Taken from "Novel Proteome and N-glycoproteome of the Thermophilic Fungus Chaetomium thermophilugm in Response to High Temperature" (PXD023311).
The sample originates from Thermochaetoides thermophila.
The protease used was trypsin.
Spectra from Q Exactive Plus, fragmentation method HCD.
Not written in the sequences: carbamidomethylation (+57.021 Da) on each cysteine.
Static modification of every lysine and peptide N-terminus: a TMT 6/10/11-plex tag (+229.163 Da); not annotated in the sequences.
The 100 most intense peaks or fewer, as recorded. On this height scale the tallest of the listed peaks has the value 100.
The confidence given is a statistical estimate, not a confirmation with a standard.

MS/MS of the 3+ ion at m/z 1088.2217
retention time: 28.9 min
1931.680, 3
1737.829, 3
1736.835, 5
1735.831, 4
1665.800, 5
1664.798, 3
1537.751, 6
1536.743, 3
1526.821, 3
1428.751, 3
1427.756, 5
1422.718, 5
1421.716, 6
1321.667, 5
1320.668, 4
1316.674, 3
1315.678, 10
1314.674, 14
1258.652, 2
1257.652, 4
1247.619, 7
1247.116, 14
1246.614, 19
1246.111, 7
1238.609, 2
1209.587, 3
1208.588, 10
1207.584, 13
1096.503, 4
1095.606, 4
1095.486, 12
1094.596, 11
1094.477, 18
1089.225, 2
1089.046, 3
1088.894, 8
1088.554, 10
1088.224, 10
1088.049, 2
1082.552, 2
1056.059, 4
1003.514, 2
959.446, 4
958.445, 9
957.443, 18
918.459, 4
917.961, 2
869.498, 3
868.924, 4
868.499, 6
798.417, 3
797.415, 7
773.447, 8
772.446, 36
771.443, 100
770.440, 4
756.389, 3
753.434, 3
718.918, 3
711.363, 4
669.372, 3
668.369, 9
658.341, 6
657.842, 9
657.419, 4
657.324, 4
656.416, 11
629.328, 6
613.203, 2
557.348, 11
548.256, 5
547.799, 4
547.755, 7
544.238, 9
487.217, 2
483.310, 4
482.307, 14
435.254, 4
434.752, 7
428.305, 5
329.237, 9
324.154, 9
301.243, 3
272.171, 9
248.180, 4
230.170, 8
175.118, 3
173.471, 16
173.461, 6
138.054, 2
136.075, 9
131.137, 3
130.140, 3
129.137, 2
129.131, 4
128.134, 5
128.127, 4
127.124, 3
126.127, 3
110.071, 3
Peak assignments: y1 175.118, y2 272.171, y4 482.307, y6 668.369, y7 797.415, y8 957.443, y9^2 547.755, y10 1207.584, y11 1320.668, y12 1421.716, y12^2 711.363, y13 1536.743, y14 1664.798, y15 1735.831, y16^2 917.961, y22^2 1246.111, b1 329.237, b2 428.305, b3 557.348, b4 656.416, b5 771.443, b6 868.499, b8 1094.596, b9 1257.652, b10 1314.674, b11 1427.756, b12 1526.821, b5-H2O 753.434, a1 301.243, int. PPE 324.154, int. PPEY 487.217, int. PPEYG 544.238, int. PPEYGI 657.324, H immonium 110.071, Y immonium 136.075, cleaved tag 230.170, tag reporter 126.127, tag reporter 127.124, tag reporter 128.127, tag reporter 128.134, tag reporter 129.131, tag reporter 129.137, tag reporter 130.140, tag reporter 131.137, y4 13C 483.310, y9^2 13C 548.256, b4 13C 657.419, y6 13C 669.372, b5 13C 772.446, b5 13C2 773.447, y7 13C 798.417, b6 13C 869.498, y16^2 13C 918.459, y8 13C 958.445, y8 13C2 959.446, b8 13C 1095.606, y10 13C 1208.588, y10 13C2 1209.587, y22^2 13C 1246.614, y22^2 13C2 1247.116, y22^2 13C3 1247.619, b9 13C 1258.652, b10 13C 1315.678, b10 13C2 1316.674, y11 13C 1321.667, y12 13C 1422.718, b11 13C 1428.751, y13 13C 1537.751, y14 13C 1665.800, y15 13C 1736.835, y15 13C2 1737.829
Proposed sequence: VVEVDPPEYGIVAQDTIIHCEGEPIPR isolated at M+1
Confidence in the match: 0.90
Modifications: only the fixed ones
Calculated monoisotopic mass: 3260.6590 Da
Intensity explained: 77%
Bonds covered: 23 of 26
Protein: Putative cell division control protein (CTHT_0027280, G0S6Y2)
Protein's organism: Chaetomium thermophilum
Order not shown by the fragments: P7-E8, G22-E23, P24-I25